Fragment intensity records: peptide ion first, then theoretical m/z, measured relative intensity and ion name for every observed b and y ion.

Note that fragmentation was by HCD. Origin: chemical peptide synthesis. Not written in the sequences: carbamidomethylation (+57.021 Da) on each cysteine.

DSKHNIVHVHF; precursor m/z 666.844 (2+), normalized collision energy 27
166.086 66 y1
303.145 100 y2
402.214 15 y3
501.767 44 y8²⁺
539.273 33 y4
565.815 12 y9²⁺
582.263 15 b5
584.305 84 b10²⁺
609.331 61 y10²⁺
638.341 58 y5
695.347 19 b6
794.416 25 b7
865.468 21 y7
931.474 16 b8
1002.527 42 y8
1030.543 48 b9

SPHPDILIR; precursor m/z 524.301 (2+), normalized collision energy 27
175.119 2 y1
185.092 2 b2
288.203 1 y2
322.151 10 b3
363.729 6 y6²⁺
401.287 1 y3
419.204 1 b4
432.259 100 y7²⁺
480.785 3 y8²⁺
514.371 4 y4
534.231 1 b5
629.398 3 y5
647.315 1 b6
726.451 35 y6
760.399 1 b7
863.510 5 y7
873.483 1 b8
960.562 1 y8

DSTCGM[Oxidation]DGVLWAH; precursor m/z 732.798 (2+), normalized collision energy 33
156.077 100 y1
203.066 9 b2
227.114 42 y2
304.114 2 b3
413.193 32 y3
526.277 25 y4
581.244 5 y10²⁺
625.346 4 y5
631.768 1 y11²⁺
668.201 1 b6
682.367 13 y6
797.394 10 y7
944.429 4 y8
1001.451 13 y9
1161.482 3 y10

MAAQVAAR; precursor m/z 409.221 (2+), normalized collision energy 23
175.119 6 y1
203.085 50 b2
246.156 5 y2
272.664 4 y5²⁺
274.122 19 b3
308.182 19 y6²⁺
317.193 26 y3
343.701 4 y7²⁺
402.181 12 b4
416.262 47 y4
501.249 4 b5
544.320 34 y5
615.357 100 y6
686.394 49 y7

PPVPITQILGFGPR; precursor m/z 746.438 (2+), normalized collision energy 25
175.119 2 y1
195.113 12 b2
294.181 100 b3
329.193 4 y3
391.234 5 b4
504.318 5 b5
533.283 7 y5
599.851 32 y11²⁺
605.366 3 b6
646.367 5 y6
649.385 14 y12²⁺
697.911 19 y13²⁺
759.451 5 y7
887.510 5 y8
959.592 3 b9
988.557 9 y9
1101.641 3 y10
1163.682 3 b11
1198.694 61 y11
1297.763 5 y12
1394.815 5 y13

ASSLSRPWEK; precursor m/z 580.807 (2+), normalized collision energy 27
147.113 50 y1
159.076 29 b2
246.108 15 b3
276.155 19 y2
359.193 4 b4
446.225 3 b5
458.256 17 y7²⁺
462.235 3 y3
501.772 100 y8²⁺
507.754 8 b9²⁺
545.288 87 y9²⁺
559.287 41 y4
602.326 43 b6
715.389 16 y5
802.421 70 y6
885.458 27 b8
915.505 26 y7
1002.537 52 y8
1014.500 69 b9
1089.569 7 y9

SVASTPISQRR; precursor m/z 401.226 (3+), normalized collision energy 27
175.119 2 y1
187.108 9 b2
258.145 1 b3
378.727 6 y6²⁺
429.251 2 y7²⁺
472.767 13 y8²⁺
508.286 100 y9²⁺
546.311 1 y4
557.820 2 y10²⁺
756.448 2 y6

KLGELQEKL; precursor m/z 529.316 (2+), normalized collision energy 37
132.102 15 y1
242.186 22 b2
260.197 81 y2
299.208 7 b3
389.239 29 y3
517.298 23 y4
541.334 38 b5
630.382 27 y5
669.393 30 b6
759.425 5 y6
798.436 55 b7
816.446 100 y7
926.531 5 b8
929.530 46 y8

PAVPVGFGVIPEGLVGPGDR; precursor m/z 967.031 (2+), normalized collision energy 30
169.097 66 b2
175.119 9 y1
268.166 43 b3
365.218 14 b4
444.220 6 y4
464.287 8 b5
498.759 2 y10²⁺
501.242 17 y5
521.308 6 b6
600.310 5 y6
633.346 1 y13²⁺
668.377 8 b7
725.398 5 b8
770.416 11 y8
824.466 10 b9
833.452 36 y17²⁺
882.986 7 y18²⁺
899.458 3 y9
937.551 8 b10
996.511 100 y10
1109.595 28 y11
1208.663 7 y12
1265.685 29 y13
1412.753 10 y14
1469.775 23 y15
1568.843 5 y16
1665.896 26 y17

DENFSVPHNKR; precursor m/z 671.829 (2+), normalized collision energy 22
175.119 7 y1
245.077 5 b2
303.214 2 y2
359.120 14 b3
417.257 3 y3
419.238 2 y7²⁺
492.772 6 y8²⁺
506.188 11 b4
549.794 26 y9²⁺
554.316 3 y4
593.220 7 b5
614.315 37 y10²⁺
651.369 100 y5
692.289 7 b6
750.437 10 y6
789.341 1 b7
837.469 21 y7
926.400 2 b8
984.537 4 y8
1040.443 1 b9
1098.580 1 y9
1168.538 4 b10